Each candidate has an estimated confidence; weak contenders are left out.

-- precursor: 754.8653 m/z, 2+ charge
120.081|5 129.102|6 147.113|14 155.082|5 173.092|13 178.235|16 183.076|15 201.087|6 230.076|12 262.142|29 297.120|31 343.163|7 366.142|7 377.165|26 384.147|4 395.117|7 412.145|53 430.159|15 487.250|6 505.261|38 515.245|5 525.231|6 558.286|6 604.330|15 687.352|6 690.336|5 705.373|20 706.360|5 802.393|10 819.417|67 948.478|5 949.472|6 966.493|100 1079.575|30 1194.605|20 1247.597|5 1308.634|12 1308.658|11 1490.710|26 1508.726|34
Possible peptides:
1) EANDLFNTVKDDK | 0.99
Chemical formula: C64H101N17O25 | Share of listed intensity explained: 86% | Cleavages seen: 12 of 12 | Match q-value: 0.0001 | From protein: Uncharacterized protein LOC113496684 (LOC113496684, A0A7E5VTX1) | Protein positions: 98-110 | Precursor neutral mass: 1507.716 Da | Order not shown by the fragments: none
What each peak is: 147.113 [y1]; 262.142 [y2]; 377.165 [y3]; 505.261 [y4]; 604.330 [y5]; 705.373 [y6]; 819.417 [y7]; 966.493 [y8]; 1079.575 [y9]; 1194.605 [y10]; 1308.634 [y11]; 690.336 [y12 2+]; 201.087 [b2]; 430.159 [b4]; 1247.597 [b11]; 129.102 [y1-H2O]; 487.250 [y4-H2O]; 802.393 [y7-NH3]; 948.478 [y8-H2O]; 949.472 [y8-NH3]; 183.076 [b2-H2O]; 297.120 [b3-H2O]; 412.145 [b4-H2O]; 525.231 [b5-H2O]; 173.092 [a2]; 1508.726 [prec]; 230.076 [int ND]; 343.163 [int NDL]; 120.081 [imm F]

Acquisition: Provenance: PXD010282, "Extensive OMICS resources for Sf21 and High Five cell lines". Species in the dataset: Spodoptera frugiperda and Trichoplusia ni. The sample: strain: High Five; material: cells; extract: tryptic peptides, high pH reversed-phase prefractionated; method: MaxQuant Andromeda peak list, HCD FTMS. Proteins were cut into peptides with trypsin. Processing: isotope clusters collapsed and converted to charge 1; other peaks left as measured.